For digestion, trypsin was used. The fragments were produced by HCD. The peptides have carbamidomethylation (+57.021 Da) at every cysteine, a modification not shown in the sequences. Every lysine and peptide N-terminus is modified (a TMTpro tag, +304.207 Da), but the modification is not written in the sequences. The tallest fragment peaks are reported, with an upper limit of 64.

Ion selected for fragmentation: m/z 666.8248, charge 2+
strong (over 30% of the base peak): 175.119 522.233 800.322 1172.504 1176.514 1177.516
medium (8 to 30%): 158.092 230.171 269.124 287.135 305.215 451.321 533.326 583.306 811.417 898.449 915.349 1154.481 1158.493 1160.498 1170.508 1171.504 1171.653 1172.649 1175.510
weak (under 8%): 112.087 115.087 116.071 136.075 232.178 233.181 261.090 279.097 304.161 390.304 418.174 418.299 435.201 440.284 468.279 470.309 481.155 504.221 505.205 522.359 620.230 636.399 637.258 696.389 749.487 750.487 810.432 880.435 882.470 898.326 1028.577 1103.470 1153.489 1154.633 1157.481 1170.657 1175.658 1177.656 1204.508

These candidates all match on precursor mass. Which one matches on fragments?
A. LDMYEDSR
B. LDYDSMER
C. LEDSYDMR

Answer B: LDYDSMER. Tally of matched b and y ions: 5 for A, 12 for B and 3 for C.

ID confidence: confident
Peak identities: imm(R-NH3) 112.087, imm(Y) 136.075, y1-NH3+ 158.092, y1+ 175.119, int. ME 261.090, int. DY 279.097, y2-NH3+ 287.135, y2+ 304.161, whole tag 305.215, a1+ 390.304, y3-NH3+ 418.174, b1+ 418.299, y3+ 435.201, int. DYDS 481.155, y4-H2O+ 504.221, y4-NH3+ 505.205, y4+ 522.233, b2+ 533.326, y5-NH3+ 620.230, y5+ 637.258, b3+ 696.389, y6+ 800.322, b4+ 811.417, b5-H2O+ 880.435, y7-NH3+ 898.326, b5+ 898.449, y7+ 915.349